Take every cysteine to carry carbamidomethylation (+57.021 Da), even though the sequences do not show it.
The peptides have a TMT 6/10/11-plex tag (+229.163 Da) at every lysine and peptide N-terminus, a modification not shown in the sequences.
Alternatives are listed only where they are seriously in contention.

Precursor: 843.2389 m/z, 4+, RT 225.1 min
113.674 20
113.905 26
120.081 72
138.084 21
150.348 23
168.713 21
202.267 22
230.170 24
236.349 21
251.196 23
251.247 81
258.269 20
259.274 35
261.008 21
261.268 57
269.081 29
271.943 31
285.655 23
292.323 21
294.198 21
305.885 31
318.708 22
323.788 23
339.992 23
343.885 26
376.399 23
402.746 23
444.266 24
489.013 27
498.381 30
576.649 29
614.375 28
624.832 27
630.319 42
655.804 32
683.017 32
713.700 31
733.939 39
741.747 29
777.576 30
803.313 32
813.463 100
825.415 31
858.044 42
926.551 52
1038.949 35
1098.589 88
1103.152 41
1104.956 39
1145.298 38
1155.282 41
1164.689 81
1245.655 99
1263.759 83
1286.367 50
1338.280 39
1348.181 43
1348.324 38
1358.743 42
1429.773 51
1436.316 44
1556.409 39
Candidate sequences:
#1 VDLGAQIDGFIAVAAHTVVVGASTDKK (0.90)
Elemental formula: C143[13C]12H256N35[15N]3O44; Error: -0.3 ppm; Matched intensity: 32%; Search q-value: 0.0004; Stretches of unproven order: V1-D2, L3-G4, A5-Q6, D8-G9, V13-V19, G21-K27
Assigned peaks: 120.08 [imm F]; 230.17 [intact tag]; 444.27 [b2]; 614.38 [b4]; 813.46 [b6]; 926.55 [b7]; 1098.59 [b9]; 1164.69 [y7]; 1245.66 [b10]; 1263.76 [y8]; 1358.74 [b11]; 1429.77 [b12]

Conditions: The sample was sourced from Mytilus galloprovincialis. Recorded for this sample: run type: fraction series; material: gills; mixed conditions: control, solvent control (acetone) and TDCPP 10 µg/L at 7 and 28 days; extract: high pH reversed-phase peptide fraction; fraction: fraction 8. The proteins underwent trypsin digestion. Data acquired on LTQ Orbitrap Elite.